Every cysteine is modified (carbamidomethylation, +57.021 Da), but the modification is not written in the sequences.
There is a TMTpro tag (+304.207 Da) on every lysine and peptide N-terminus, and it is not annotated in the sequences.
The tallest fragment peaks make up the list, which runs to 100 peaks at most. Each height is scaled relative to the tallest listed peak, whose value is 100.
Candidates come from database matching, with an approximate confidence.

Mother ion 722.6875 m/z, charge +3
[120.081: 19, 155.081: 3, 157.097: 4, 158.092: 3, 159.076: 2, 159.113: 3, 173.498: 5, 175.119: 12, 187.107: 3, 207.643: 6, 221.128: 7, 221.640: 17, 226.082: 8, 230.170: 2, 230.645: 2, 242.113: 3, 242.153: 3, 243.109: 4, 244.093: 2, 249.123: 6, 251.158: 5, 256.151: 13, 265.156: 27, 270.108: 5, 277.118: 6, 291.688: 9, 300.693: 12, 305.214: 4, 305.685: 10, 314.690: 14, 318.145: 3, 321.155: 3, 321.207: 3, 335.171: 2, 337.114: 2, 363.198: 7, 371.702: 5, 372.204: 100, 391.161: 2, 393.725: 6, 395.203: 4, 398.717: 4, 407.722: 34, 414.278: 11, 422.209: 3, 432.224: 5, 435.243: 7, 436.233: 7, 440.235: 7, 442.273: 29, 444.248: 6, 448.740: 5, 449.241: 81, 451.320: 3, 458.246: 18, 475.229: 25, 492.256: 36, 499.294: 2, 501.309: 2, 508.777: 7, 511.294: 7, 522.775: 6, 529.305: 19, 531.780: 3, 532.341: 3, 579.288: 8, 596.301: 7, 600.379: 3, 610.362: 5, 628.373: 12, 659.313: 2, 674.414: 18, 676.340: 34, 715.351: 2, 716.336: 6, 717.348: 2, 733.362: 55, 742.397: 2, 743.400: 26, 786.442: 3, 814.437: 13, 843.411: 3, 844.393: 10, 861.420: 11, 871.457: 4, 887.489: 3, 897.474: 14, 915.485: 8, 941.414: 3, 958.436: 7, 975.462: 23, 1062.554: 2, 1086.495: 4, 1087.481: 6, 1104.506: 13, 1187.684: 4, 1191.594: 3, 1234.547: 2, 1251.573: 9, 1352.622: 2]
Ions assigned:
| m/z | ion |
|---|---|
| 175.119 | y1 |
| 395.203 | y3 |
| 492.256 | y4 |
| 579.288 | y5 |
| 676.340 | y6 |
| 733.362 | y7 |
| 861.420 | y8 |
| 975.462 | y9 |
| 1104.506 | y10 |
| 1251.573 | y11 |
| 1352.622 | y12 |
| 442.273 | b1 |
| 221.640 | b1²⁺ |
| 529.305 | b2 |
| 265.156 | b2²⁺ |
| 628.373 | b3 |
| 314.690 | b3²⁺ |
| 743.400 | b4 |
| 372.204 | b4²⁺ |
| 814.437 | b5 |
| 407.722 | b5²⁺ |
| 915.485 | b6 |
| 458.246 | b6²⁺ |
| 1062.554 | b7 |
| 531.780 | b7²⁺ |
| 1191.594 | b8 |
| 596.301 | b8²⁺ |
| 717.348 | b10²⁺ |
| 158.092 | y1-NH3 |
| 321.155 | y2-NH3 |
| 475.229 | y4-NH3 |
| 659.313 | y6-NH3 |
| 715.351 | y7-H2O |
| 716.336 | y7-NH3 |
| 843.411 | y8-H2O |
| 844.393 | y8-NH3 |
| 422.209 | y8-H2O²⁺ |
| 958.436 | y9-NH3 |
| 1086.495 | y10-H2O |
| 1087.481 | y10-NH3 |
| 1234.547 | y11-NH3 |
| 511.294 | b2-H2O |
| 256.151 | b2-H2O²⁺ |
| 610.362 | b3-H2O |
| 305.685 | b3-H2O²⁺ |
| 363.198 | b4-H2O²⁺ |
| 398.717 | b5-H2O²⁺ |
| 897.474 | b6-H2O |
| 449.241 | b6-H2O²⁺ |
| 522.775 | b7-H2O²⁺ |
| 414.278 | a1 |
| 501.309 | a2 |
| 600.379 | a3 |
| 786.442 | a5 |
| 887.489 | a6 |
| 155.081 | GP internal |
| 159.113 | SV-CO internal |
| 187.107 | SV internal |
| 221.128 | TF-CO internal |
| 226.082 | EN-H2O internal |
| 242.113 | GPS internal |
| 243.109 | NQ internal |
| 244.093 | EN internal |
| 249.123 | TF internal |
| 277.118 | FE internal |
| 318.145 | PGY internal |
| 391.161 | FEN internal |
| 120.081 | immonium F |
| 305.214 | intact tag |
Best match: HSVDATFENQGPSPGYR
Estimated confidence: 99%
Runners-up: none in contention
Mods: only the fixed ones
Chemical formula: C88[13C]7H141N25[15N]2O31
Calculated monoisotopic mass: 2165.0462 Da
Precursor error: -2.6 ppm
Explained intensity: 85%
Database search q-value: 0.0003
Protein: Voltage-dependent P/Q-type calcium channel subunit alpha-1A (Cacna1a, P54282)
Organism: Rattus norvegicus

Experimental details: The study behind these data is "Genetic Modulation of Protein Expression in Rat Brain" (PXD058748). The sample is from Rattus norvegicus. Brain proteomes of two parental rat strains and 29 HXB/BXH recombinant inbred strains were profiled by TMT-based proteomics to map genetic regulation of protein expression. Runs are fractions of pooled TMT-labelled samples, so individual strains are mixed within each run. Conditions of this sample: material: whole brain. Protein cleavage by trypsin. Instrument: Orbitrap Fusion; fragmentation: HCD.